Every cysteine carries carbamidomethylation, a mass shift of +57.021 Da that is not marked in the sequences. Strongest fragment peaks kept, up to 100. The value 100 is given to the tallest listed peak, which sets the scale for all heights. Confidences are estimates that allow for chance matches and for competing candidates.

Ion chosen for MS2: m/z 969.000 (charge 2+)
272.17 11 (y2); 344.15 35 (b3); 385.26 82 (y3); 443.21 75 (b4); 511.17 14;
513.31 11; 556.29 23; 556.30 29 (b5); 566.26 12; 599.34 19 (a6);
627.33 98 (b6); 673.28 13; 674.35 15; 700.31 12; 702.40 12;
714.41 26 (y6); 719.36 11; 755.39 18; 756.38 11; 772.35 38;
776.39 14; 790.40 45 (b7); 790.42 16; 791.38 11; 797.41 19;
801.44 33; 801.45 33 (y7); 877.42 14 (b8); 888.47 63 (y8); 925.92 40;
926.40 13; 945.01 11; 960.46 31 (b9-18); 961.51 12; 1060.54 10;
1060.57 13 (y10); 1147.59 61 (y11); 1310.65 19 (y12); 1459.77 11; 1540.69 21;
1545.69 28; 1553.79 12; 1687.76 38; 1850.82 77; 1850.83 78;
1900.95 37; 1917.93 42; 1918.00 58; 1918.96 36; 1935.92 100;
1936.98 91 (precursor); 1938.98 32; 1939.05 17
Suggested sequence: DDLVLAYSTASSETVLPR, 0.99
Monoisotopic mass: 1935.9789 Da; Observed mass: 1935.985 Da; Order not fixed by the main ion series: D1-L3, T9-A10, E13-V15, P17-R18

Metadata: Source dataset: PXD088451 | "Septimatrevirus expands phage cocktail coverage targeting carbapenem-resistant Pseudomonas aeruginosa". Proteins were digested with trypsin. Instrument: timsTOF HT.